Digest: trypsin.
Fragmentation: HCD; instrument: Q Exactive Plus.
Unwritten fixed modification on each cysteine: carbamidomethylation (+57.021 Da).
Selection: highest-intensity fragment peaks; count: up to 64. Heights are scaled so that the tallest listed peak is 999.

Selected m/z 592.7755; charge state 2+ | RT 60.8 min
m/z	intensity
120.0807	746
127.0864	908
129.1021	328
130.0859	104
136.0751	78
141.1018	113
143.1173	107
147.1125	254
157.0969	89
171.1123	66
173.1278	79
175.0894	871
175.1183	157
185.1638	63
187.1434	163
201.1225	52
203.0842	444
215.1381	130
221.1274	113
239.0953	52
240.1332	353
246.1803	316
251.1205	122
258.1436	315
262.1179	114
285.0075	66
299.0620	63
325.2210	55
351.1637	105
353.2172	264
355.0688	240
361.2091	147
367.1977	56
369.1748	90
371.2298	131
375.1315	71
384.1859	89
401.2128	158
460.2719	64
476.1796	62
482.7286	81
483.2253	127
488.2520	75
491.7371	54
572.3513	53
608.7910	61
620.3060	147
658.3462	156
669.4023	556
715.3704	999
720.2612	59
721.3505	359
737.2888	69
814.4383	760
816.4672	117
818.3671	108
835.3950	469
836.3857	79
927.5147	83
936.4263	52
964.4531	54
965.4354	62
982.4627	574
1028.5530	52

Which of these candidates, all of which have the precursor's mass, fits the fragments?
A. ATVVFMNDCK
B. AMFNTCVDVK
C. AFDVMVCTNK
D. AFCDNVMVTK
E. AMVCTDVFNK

Chosen: B (AMFNTCVDVK). Compare the matched b and y ions: 2 for A, 10 for B, 1 for C, 1 for D and 4 for E.

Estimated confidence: 99%
Assignments: y(1) at 147.1125 | y(2) at 246.1803 | y(3) at 361.2091 | y(4) at 460.2719 | y(5) at 620.3060 | y(6) at 721.3505 | y(7) at 835.3950 | y(8) at 982.4627 | y(8)(2+) at 491.7371 | b(2) at 203.0842 | y(1)-18 at 129.1021 | y(1)-17 at 130.0859 | y(7)-17 at 818.3671 | y(8)-18 at 964.4531 | y(8)-17 at 965.4354 | y(8)-18(2+) at 482.7286 | y(8)-17(2+) at 483.2253 | a(2) at 175.0894 | internal CVD at 375.1315 | internal TCVD at 476.1796 | immonium F at 120.0807
Likely interfering peptide: GVTIVGGSIPER, 2+, precursor 592.84. Ions: b(2) at 157.0969 | y(1) at 175.1183 | b(3) at 258.1436 | b(4) at 371.2298 | y(3) at 401.2128 | y(6) at 658.3462 | y(7) at 715.3704 | y(8) at 814.4383